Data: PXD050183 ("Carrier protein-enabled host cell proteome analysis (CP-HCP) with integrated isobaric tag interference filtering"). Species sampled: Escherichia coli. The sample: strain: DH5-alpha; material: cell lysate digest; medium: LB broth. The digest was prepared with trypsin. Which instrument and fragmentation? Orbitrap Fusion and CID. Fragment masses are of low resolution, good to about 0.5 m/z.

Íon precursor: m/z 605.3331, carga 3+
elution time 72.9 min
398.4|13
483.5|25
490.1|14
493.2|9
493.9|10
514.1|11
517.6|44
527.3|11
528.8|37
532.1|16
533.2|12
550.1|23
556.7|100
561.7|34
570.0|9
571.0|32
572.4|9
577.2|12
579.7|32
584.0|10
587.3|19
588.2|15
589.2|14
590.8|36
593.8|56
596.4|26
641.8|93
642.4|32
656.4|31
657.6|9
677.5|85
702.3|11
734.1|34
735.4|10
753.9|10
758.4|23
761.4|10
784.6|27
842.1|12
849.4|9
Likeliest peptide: MDTLAGIFGIGQHPK(tmt)
Chance of being right: 0.99
Precursor mass error: +0.8 ppm; Matched intensity: 51%; Backbone bonds with an ion: 8 of 14; Taxon: Escherichia coli
Marked peaks:
556.7,y8++
641.8,y10++
677.5,y11++
593.8,b12-H2O++
561.7,y14+++
734.1,y12++
784.6,y13++
483.5,y7++
532.1,b5
398.4,y5++
842.1,y14++
514.1,b5-H2O
702.3,b7
849.4,b8